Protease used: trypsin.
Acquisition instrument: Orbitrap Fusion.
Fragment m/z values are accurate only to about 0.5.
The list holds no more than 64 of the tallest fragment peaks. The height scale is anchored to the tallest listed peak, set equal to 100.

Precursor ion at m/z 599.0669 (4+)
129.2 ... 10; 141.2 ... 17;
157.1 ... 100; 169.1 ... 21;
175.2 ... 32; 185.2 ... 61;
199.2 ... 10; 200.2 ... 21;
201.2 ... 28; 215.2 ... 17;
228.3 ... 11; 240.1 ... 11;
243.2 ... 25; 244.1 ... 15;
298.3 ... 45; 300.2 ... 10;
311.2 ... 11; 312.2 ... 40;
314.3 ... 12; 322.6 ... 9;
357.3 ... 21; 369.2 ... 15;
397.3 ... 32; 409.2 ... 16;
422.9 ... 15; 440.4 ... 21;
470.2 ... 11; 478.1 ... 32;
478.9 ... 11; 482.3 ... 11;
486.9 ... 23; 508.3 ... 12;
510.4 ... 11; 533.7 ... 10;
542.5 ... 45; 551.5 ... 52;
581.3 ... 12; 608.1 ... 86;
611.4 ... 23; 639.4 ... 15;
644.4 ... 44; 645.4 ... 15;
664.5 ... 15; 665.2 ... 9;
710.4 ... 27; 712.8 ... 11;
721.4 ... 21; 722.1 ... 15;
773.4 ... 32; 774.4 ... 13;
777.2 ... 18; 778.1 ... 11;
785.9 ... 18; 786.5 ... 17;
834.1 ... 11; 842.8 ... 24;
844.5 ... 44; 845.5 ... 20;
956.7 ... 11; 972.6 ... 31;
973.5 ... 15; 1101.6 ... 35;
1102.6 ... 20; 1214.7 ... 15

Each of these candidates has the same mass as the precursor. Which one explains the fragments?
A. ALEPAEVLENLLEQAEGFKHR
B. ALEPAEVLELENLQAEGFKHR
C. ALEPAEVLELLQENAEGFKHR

A, namely ALEPAEVLENLLEQAEGFKHR.

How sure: 99%
Peaks accounted for:
157.1 a2+ or y1-H2O+
175.2 y1+
185.2 b2+
312.2 y2+
314.3 b3+
422.9 y7++
440.4 y3+
482.3 b5+
486.9 y8++
533.7 b10++
551.5 y9++
581.3 b11-H2O++
608.1 y10++
611.4 b6+
644.4 y5+
645.4 y5+ isotope
664.5 y11++
710.4 b7+
721.4 y12++
773.4 y6+
774.4 y6+ isotope
785.9 y13++
842.8 y14++
844.5 y7+
845.5 y7+ isotope
956.7 y16++
972.6 y8+
973.5 y8+ isotope
1101.6 y9+
1102.6 y9+ isotope
1214.7 y10+